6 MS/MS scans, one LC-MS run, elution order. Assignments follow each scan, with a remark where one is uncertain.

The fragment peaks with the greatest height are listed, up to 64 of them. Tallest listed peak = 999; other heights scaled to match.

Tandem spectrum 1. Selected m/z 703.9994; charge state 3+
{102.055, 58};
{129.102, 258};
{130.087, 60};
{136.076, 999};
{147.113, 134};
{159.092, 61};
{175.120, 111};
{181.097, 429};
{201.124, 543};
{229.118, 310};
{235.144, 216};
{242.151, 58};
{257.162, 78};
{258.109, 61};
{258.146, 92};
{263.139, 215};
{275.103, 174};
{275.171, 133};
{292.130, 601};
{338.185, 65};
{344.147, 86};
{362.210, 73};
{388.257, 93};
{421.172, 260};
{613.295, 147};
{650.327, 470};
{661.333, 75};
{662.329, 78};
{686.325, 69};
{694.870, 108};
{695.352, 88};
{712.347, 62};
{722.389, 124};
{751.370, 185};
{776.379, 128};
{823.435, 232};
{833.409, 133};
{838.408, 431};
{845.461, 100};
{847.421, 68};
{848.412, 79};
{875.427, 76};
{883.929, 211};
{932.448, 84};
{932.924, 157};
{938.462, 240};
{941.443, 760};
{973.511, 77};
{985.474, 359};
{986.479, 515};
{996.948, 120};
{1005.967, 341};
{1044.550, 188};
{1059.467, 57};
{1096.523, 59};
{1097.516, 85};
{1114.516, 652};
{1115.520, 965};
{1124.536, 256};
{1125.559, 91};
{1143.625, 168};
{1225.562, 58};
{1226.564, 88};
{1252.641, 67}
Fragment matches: none made
Candidate sequences: none found

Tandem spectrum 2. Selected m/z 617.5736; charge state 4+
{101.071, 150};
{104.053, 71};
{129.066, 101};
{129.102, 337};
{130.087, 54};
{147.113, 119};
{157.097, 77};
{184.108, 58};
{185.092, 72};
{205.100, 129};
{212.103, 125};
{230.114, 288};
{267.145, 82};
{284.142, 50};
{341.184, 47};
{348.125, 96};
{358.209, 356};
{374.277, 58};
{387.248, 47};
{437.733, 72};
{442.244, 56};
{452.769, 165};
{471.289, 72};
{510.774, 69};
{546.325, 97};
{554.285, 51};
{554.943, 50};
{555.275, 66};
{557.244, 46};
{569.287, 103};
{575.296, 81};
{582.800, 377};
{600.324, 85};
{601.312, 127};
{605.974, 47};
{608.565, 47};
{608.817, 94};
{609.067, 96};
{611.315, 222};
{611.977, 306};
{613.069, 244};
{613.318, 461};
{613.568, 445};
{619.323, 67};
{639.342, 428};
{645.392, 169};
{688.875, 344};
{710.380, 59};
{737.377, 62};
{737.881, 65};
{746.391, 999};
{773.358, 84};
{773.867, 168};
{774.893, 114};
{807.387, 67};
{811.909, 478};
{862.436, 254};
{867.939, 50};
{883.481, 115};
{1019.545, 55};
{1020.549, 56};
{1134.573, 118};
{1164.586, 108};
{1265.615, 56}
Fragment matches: none made
Candidate sequences: unassigned

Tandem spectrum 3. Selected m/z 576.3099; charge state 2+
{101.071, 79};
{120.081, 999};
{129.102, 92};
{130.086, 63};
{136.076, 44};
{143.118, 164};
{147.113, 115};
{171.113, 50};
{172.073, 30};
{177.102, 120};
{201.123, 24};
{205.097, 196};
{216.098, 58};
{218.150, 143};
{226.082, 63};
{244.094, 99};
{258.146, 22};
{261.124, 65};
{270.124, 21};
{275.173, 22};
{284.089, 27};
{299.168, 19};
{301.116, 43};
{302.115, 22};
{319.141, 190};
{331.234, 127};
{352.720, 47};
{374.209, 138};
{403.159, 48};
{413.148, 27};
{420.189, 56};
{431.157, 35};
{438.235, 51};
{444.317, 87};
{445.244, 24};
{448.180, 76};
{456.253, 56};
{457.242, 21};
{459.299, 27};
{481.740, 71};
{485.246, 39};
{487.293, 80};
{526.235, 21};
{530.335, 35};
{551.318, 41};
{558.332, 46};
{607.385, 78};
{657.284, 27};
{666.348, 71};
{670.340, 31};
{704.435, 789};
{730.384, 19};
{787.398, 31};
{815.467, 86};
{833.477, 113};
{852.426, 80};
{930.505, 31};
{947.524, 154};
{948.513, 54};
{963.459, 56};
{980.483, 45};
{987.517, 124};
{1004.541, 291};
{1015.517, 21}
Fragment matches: none made
Candidate sequences: no peptide assigned

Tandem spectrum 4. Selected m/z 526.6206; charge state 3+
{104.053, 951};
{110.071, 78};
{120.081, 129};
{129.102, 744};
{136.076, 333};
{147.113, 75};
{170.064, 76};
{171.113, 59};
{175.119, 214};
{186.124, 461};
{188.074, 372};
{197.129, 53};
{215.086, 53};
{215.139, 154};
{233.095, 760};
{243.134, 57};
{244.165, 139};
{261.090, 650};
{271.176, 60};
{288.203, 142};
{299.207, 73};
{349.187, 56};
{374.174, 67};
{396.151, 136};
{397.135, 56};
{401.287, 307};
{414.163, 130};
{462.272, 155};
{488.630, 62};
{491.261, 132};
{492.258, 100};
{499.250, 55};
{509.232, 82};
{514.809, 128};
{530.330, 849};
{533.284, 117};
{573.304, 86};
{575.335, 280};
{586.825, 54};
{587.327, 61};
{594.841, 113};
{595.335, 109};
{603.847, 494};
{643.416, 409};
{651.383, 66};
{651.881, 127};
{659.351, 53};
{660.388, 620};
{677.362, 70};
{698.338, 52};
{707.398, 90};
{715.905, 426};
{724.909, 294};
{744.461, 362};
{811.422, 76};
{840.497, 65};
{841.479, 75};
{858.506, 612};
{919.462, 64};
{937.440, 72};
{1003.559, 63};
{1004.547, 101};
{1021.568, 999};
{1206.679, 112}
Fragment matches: none made
Candidate sequences: not identified

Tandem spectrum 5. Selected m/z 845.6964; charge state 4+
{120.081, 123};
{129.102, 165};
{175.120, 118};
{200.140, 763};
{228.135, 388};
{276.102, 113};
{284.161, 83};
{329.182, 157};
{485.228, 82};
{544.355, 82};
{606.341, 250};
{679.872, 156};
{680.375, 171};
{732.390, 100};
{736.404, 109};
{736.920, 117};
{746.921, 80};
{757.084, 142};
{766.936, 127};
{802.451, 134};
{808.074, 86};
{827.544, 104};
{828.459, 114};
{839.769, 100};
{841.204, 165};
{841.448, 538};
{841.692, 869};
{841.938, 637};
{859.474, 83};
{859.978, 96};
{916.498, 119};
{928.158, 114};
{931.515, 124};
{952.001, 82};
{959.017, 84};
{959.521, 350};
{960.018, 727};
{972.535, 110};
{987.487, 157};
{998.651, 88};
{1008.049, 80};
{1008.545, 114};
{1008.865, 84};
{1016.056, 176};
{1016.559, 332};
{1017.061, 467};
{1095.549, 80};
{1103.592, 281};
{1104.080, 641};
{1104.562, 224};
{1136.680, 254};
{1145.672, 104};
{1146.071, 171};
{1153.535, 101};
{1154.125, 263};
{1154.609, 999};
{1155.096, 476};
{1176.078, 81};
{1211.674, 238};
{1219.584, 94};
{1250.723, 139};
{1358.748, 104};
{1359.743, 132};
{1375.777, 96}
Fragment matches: y1 = 175.120; y6 = 732.390; y8 = 931.515; y23^3+ = 928.158; y25^3+ = 1008.545; b18^2+ = 1104.562; b18-H2O^2+ = 1095.549; a3 = 329.182; precursor-H2O^4+ = 841.204; precursor-NH3^4+ = 841.448; precursor-NH3^4+ M+1 = 841.692; precursor-NH3^4+ M+2 = 841.938
Candidate sequences:
1. QDIQIHYVDIERTPELWAQLAKDDITIR (prob. 40%)

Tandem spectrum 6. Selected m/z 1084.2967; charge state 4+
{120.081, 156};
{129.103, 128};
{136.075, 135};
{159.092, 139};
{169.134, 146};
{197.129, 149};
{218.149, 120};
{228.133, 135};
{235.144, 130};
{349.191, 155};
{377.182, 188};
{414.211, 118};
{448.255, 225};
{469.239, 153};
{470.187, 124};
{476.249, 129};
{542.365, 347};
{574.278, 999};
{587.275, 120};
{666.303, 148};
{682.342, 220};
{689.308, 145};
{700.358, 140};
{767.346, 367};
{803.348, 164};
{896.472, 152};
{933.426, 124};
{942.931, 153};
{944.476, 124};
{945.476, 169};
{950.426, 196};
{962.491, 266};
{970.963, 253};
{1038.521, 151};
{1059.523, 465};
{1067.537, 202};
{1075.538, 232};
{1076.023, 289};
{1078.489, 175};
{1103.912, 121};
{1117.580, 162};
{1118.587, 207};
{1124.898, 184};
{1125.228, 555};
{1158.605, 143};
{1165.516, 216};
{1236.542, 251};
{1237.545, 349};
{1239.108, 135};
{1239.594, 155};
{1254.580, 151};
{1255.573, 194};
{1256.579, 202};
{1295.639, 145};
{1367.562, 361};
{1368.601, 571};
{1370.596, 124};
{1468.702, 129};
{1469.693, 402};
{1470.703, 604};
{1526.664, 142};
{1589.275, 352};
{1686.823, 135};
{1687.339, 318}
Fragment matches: none made
Candidate sequences: not identified

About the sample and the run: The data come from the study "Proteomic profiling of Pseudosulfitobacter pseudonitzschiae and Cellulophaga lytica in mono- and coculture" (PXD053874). Species listed for the study: Cellulophaga lytica and Pseudosulfitobacter pseudonitzschiae. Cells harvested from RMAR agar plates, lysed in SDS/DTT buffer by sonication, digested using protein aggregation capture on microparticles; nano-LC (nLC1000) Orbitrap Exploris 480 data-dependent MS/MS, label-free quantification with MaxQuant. The sample: material: cells from agar colonies; medium: RMAR agar (1.2% agar). The protease used was trypsin. MS/MS on Orbitrap Exploris 480, fragmentation by HCD.